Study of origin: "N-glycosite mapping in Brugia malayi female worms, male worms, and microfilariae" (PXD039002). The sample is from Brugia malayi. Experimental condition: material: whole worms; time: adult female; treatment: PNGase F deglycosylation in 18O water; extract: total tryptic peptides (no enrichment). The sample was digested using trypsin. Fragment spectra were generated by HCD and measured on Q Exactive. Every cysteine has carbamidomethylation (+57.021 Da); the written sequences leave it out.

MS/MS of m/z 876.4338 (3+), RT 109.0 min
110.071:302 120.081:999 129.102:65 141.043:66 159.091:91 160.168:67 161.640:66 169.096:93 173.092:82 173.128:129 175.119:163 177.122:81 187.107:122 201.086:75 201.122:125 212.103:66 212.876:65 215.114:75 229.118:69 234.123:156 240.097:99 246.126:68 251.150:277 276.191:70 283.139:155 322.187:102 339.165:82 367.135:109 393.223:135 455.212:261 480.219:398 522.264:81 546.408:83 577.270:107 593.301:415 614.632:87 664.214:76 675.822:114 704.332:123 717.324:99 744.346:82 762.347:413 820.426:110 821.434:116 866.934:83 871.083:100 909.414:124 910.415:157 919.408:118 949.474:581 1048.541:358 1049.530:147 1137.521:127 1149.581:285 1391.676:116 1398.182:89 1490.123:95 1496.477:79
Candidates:
1. LHGGDPANFLDVGGGATVEQVAEAFR (confidence 99%)
Calculated monoisotopic mass: 2626.2776 Da
Explained intensity: 73%
Bond coverage: 18 of 25
Protein: Succinate--CoA ligase [ADP-forming] subunit beta, mitochondrial (bma-suca-1, A0A0K0JDI4)
Protein's organism: Brugia malayi
Observed mass: 2626.280 Da
Interpreted peaks: y1 = 175.119; y2 = 322.187; y3 = 393.223; y4 = 522.264; y5 = 593.301; y7 = 820.426; y8 = 949.474; y9 = 1048.541; y10 = 1149.581; y14 = 1391.676; b2 = 251.150; b5 = 480.219; b6 = 577.270; b8 = 762.347; b9 = 909.414; b9^2 = 455.212; b11 = 1137.521; b14^2 = 675.822; b15^2 = 704.332; b8-H2O = 744.346; internal PA = 169.096; internal AT = 173.092; internal TV-CO = 173.128; internal AE = 201.086; internal TV = 201.122; internal LD = 229.118; internal PAN = 283.139; internal HGGD = 367.135; imm(H) = 110.071; imm(F) = 120.081; y7 13C = 821.434